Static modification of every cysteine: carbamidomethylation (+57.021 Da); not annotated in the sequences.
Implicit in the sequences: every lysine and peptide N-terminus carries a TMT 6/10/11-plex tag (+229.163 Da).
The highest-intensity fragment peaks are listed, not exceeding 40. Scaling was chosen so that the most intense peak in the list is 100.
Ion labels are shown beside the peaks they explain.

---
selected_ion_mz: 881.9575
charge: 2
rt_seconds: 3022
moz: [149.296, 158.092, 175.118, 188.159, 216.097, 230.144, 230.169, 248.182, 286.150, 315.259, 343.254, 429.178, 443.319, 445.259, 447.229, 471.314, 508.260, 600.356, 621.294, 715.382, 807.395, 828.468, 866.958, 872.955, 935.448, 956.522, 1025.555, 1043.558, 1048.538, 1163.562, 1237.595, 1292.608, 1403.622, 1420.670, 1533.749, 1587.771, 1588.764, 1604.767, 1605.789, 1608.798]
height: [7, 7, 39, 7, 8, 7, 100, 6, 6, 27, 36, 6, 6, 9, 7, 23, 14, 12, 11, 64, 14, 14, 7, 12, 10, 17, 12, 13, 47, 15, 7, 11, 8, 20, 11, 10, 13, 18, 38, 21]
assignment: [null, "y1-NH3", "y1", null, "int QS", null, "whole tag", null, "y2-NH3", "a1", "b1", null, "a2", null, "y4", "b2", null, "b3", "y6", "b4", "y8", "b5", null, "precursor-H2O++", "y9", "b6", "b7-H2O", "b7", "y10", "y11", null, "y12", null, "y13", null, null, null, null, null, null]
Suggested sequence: LQEDLQSVSSGSQR
How sure: very strong
Modifications: only the fixed ones | Mass error: -3.1 ppm | Intensity explained: 74% | Observed mass: 1761.900 Da | Residues whose order the peaks leave open: G11-Q13

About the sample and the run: The study covers Homo sapiens and Mus musculus. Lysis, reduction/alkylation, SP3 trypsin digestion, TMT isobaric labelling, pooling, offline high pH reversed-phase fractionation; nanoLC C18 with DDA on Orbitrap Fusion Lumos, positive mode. Sample conditions: method: TMT isobaric labelling, high pH reversed-phase fractionation, nanoLC-MS/MS DDA; fraction: fraction 7. Proteins were cut into peptides with trypsin. The spectra were recorded with HCD fragmentation.